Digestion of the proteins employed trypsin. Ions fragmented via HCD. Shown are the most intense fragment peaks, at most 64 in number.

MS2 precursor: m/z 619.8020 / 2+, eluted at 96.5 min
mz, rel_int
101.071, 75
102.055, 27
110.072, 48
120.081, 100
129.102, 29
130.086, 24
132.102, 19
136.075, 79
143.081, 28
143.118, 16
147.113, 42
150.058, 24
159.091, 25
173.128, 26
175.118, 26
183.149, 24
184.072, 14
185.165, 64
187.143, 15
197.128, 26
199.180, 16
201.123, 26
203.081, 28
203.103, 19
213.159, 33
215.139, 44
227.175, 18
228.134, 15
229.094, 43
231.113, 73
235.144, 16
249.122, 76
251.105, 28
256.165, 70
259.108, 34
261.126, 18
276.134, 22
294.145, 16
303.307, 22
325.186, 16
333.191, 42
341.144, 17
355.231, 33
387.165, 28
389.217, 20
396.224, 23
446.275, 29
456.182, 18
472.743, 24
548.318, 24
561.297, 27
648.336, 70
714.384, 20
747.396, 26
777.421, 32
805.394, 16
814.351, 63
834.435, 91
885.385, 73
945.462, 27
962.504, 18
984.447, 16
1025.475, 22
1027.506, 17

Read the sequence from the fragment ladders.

Precursor m/z 619.8020, charge 2+, neutral mass 1237.589 Da.

y ions: C-terminus first, starting mass water plus a proton (19.018):
y1 147.113: +128.095 = K
y2 333.191: +186.078 = W
y3 446.275: +113.084 = L/I
y4 561.297: +115.022 = D
y5 648.336: +87.039 = S
y6 747.396: +99.060 = V
y7 834.435: +87.039 = S
y8 962.504: +128.069 = Q
From the final y ion to the full peptide (MH+): 276.09 = a mass that would fit E + F, or E + M(+15.99)

Putting the steps together: [276.09]QSVSDLWK. This is not a full sequence. Leu and Ile weigh the same, so both are written L.

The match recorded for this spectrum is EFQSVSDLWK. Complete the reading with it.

EF weighs 276.111, for the gap of 276.09.
The whole peptide comes to 1237.598 Da, against 1237.589 measured.

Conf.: 90%
Fragment annotation:
- 147.113: y1
- 333.191: y2
- 446.275: y3
- 561.297: y4
- 648.336: y5
- 747.396: y6
- 834.435: y7
- 962.504: y8
- 129.102: y1-18
- 130.086: y1-17
- 945.462: y8-17
- 472.743: y8-18^2
- 259.108: b2-18
- 387.165: b3-18
- 102.055: a1
- 249.122: a2
- 101.071: Imm-Q
- 120.081: Imm-F
- 159.091: Imm-W